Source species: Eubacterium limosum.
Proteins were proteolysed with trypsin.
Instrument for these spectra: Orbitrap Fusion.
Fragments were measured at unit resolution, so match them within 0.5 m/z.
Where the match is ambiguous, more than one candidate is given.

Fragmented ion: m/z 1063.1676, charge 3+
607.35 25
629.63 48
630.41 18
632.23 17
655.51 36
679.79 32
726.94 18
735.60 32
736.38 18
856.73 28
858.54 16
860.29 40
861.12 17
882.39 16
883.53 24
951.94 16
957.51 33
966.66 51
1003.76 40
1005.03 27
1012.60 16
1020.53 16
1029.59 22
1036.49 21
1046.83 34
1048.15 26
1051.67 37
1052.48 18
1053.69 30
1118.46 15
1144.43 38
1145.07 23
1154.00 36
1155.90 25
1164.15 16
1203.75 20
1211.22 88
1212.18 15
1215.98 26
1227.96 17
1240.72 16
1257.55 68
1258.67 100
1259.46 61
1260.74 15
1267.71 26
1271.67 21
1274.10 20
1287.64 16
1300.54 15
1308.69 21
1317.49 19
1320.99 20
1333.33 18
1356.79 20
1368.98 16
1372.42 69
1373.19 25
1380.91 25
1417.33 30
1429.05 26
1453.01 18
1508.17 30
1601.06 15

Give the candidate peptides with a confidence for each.
NTVLQVIDGLESSIMDNTPDYFQGDPYR
Reliability: 0.99

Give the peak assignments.
1257.55 y10
629.63 y10^2+
860.29 y14^2+
1003.76 y17^2+
1154.00 b21^2+
655.51 b6
735.60 b14^2+ or y6
1053.69 b10
607.35 y5
1380.91 y24^2+
883.53 b8
1356.79 b13
1240.72 y10-NH3
858.54 b16^2+
882.39 y7
1601.06 b15